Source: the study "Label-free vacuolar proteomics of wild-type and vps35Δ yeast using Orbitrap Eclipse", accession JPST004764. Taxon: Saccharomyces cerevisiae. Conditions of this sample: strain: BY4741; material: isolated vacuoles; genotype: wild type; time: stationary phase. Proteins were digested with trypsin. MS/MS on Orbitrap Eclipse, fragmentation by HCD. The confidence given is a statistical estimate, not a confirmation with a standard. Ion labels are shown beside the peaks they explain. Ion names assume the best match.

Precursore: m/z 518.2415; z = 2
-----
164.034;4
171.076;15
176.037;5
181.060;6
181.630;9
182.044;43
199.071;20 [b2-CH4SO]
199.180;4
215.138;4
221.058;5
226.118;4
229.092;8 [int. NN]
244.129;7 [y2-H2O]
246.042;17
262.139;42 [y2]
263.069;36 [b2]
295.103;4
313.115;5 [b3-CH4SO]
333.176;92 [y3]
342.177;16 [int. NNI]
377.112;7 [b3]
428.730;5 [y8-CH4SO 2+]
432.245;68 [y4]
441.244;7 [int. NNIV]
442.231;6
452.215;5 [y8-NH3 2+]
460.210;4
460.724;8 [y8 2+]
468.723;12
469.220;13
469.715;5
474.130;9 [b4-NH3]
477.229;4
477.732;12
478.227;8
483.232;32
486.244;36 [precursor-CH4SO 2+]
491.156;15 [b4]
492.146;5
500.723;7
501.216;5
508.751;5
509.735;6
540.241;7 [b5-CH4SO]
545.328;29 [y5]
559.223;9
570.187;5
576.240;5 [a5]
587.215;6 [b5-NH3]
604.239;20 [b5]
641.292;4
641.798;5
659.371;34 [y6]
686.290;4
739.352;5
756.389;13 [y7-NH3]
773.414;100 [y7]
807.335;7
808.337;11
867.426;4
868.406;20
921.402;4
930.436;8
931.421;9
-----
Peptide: DM[Oxidation]NNIVADK
Confidence: very strong
Bonds covered: 7 of 8 | Neutral mass: 1034.468 Da | Peptide ends: one end was not made by the enzyme | Order not fixed by the main ion series: D8-K9